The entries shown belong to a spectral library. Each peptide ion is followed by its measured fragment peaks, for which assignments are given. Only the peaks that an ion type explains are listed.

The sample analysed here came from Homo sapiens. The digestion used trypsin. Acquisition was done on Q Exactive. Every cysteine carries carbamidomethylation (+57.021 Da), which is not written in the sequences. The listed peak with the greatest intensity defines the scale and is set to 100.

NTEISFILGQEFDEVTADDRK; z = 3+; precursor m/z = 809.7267
188.103  1% [a2] / 198.087  1% [b2-H2O] / 199.071  1% [b2-NH3] / 216.098  7% [b2] / 235.107  2% [internal SF] / 303.214  3% [y2] / 315.129  3% [internal GQE] / 327.128  4% [b3-H2O] / 330.180  2% [internal ISF-H2O] / 345.140  4% [b3] /
348.191  5% [internal ISF] / 418.240  7% [y3] / 428.213  4% [internal LGQE] / 461.276  2% [internal ISFI] / 533.265  3% [y4] / 604.304  7% [y5] / 674.309  2% [b6-H2O] / 705.352  23% [y6] / 755.343  19% [y13++] / 804.419  14% [y7] /
811.885  21% [y14++] / 915.458  5% [y8-H2O] / 933.465  25% [y8] / 985.482  13% [y17++] / 1048.488  30% [y9] / 1195.555  52% [y10] / 1324.599  47% [y11] / 1509.681  100% [y13] / 1622.768  58% [y14]
Conf.: almost certain, 99%

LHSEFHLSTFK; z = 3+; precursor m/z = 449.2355
120.081  20% [F immonium] / 129.103  15% [y1-H2O] / 130.087  11% [y1-NH3] / 147.113  15% [y1] / 223.156  13% [a2] / 251.150  52% [b2] / 294.182  25% [y2] / 354.141  8% [internal HSE] / 366.707  6% [y6++] / 376.181  32% [b6++] /
395.230  14% [y3] / 411.541  19% [y10+++] / 414.176  5% [internal EFH] / 440.241  14% [y7++] / 467.226  12% [b4] / 482.261  78% [y4] / 501.210  51% [internal HSEF] / 548.279  22% [y9++] / 586.301  31% [a5] / 595.347  100% [y5] /
614.296  63% [b5] / 732.404  48% [y6] / 751.355  50% [b6]
Conf.: almost certain, 99%

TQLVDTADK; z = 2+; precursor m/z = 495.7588
129.103  3% [y1-H2O] / 130.086  2% [y1-NH3] / 147.113  3% [y1] / 212.104  2% [b2-H2O] / 213.086  1% [b2-NH3] / 217.082  1% [internal DT] / 230.114  15% [b2] / 262.139  5% [y2] / 288.121  2% [internal DTA] / 333.177  5% [y3] /
403.146  2% [internal DTAD] / 434.225  15% [y4] / 436.229  6% [y8-H2O++] / 549.252  27% [y5] / 648.323  43% [y6] / 761.405  100% [y7] / 872.437  16% [y8-NH3]
Conf.: almost certain, 99%

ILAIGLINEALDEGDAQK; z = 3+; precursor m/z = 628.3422
185.128  1% [internal LA] / 199.181  6% [a2] / 226.082  1% [internal NE-H2O] / 227.175  5% [b2] / 242.152  2% [internal AIG] / 244.093  2% [internal NE] / 258.146  2% [y2-NH3] / 275.171  2% [y2] / 284.198  2% [internal IGL] / 298.214  3% [b3] /
346.209  2% [y3] / 355.233  4% [internal LAIG] / 468.318  15% [b5] / 518.261  11% [y5] / 581.404  23% [b6] / 647.302  25% [y6] / 762.329  100% [y7] / 875.410  43% [y8]
Conf.: almost certain, 99%